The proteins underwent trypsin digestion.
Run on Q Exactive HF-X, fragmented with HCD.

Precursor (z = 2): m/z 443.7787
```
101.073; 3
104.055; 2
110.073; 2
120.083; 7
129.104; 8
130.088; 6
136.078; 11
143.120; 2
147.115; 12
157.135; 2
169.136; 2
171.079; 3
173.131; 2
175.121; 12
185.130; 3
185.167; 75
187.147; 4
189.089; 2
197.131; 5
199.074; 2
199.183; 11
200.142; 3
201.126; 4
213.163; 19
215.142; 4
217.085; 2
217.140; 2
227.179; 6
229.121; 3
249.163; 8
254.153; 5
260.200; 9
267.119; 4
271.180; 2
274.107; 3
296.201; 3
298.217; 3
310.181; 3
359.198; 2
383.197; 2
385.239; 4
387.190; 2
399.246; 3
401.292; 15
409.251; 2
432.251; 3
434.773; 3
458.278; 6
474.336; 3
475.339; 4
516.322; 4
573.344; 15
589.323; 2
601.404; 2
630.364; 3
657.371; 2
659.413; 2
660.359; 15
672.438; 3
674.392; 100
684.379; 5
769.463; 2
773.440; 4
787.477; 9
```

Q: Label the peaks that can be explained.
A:
m/z 175.121: y1 +R
m/z 401.292: y3 +LL
m/z 516.322: y4 +D
m/z 573.344: y5 +G
m/z 674.392: y6 +T
m/z 787.477: y7 +I
m/z 213.163: b2 +VI
m/z 271.180: y2-17
m/z 657.371: y6-17
m/z 769.463: y7-18
m/z 385.239: y7-18^2
m/z 296.201: b3-18
m/z 185.167: a2
m/z 434.773: precursor-18^2
m/z 187.147: internal IT-28
m/z 197.131: internal IT-18
m/z 201.126: internal DL-28
m/z 215.142: internal IT
m/z 229.121: internal DL
m/z 274.107: internal TGD
m/z 387.190: internal ITGD

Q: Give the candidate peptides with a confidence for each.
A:
- VITGDLLR: 0.99
Apparently also in the isolation window: ILAMPSVR (2+), giving b2 227.179, b3 298.217, y4 458.278, y5 589.323, y6 660.359, y7 773.440